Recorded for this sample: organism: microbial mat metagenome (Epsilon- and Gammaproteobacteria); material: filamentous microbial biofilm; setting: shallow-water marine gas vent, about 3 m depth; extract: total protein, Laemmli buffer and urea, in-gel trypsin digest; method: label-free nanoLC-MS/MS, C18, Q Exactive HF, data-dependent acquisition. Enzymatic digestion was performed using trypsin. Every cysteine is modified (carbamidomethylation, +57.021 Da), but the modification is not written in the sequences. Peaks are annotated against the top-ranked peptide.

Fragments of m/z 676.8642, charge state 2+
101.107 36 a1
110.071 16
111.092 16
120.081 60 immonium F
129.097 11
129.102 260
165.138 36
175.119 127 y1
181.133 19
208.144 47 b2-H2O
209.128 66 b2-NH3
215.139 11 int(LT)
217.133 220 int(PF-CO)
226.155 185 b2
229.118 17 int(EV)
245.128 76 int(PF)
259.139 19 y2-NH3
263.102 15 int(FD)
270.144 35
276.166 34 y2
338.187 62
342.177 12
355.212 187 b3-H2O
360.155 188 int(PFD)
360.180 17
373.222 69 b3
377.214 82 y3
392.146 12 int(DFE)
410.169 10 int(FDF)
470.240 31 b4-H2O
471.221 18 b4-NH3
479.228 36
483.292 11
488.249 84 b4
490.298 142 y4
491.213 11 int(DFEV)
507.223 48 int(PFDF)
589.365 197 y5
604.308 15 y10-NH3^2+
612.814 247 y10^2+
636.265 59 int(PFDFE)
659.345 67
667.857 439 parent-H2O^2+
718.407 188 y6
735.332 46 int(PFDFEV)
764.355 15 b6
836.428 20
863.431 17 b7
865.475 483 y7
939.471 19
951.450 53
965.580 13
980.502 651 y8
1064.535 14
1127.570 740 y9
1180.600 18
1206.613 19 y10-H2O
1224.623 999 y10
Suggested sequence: KPFDFEVLTTR
Posterior probability: 99%
Runners-up: -
Chemical formula: C63H97N15O18; Mass error: +0.2 ppm; Bonds covered: 10 of 10; Measured neutral mass: 1351.714 Da; Residues whose order the peaks leave open: none